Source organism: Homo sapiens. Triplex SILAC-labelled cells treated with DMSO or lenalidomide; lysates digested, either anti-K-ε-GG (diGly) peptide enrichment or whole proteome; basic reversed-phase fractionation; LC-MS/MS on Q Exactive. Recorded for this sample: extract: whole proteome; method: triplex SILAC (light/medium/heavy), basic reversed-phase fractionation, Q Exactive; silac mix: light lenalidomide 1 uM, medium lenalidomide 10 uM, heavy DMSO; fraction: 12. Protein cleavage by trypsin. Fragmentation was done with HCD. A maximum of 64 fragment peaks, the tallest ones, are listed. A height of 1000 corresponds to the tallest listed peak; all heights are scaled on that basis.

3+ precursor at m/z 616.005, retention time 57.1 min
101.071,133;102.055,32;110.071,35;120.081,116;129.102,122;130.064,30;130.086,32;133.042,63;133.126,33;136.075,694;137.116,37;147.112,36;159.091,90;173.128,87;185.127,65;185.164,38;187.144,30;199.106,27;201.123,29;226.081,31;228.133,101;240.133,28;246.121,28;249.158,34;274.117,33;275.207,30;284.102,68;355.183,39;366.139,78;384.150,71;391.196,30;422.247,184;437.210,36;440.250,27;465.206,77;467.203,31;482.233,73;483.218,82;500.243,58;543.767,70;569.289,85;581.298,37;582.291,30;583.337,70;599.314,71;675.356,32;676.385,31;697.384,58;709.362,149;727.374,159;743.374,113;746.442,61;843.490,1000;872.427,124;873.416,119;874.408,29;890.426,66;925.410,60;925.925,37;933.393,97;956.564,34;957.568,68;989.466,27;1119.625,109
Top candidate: QNGTVVQYLPTLQEKK
P(correct): 0.99
Mods: none; Formula: C82H136N22O26; Monoisotopic mass: 1844.9996 Da; Share of listed intensity explained: 71%; Backbone bonds with an ion: 8 of 15; Source protein: Nuclear pore complex protein Nup214 (NUP214, P35658); Residues: 212-227; Taxon: Homo sapiens; Measured neutral mass: 1844.993 Da; Order not fixed by the main ion series: Q1-V5, T11-E14
Marked peaks:
y1+ 147.112
y2+ 275.207
y6+ 746.442
y7+ 843.490
y7++ 422.247
y8+ 956.564
y9+ 1119.625
b5+ 500.243
b6+ 599.314
b7+ 727.374
b8+ 890.426
y1-H2O+ 129.102
y1-NH3+ 130.086
b2-NH3+ 226.081
b4-NH3+ 384.150
b5-H2O+ 482.233
b5-NH3+ 483.218
b6-H2O+ 581.298
b6-NH3+ 582.291
b7-H2O+ 709.362
b8-H2O+ 872.427
b8-NH3+ 873.416
a1+ 101.071
TV-CO internal 173.128
PT internal 199.106
TV internal 201.123
VQ internal 228.133
VQY internal 391.196
PTLQ internal 440.250
PTLQE internal 569.289
PTLQEK internal 697.384
Imm-E 102.055
Imm-Y 136.075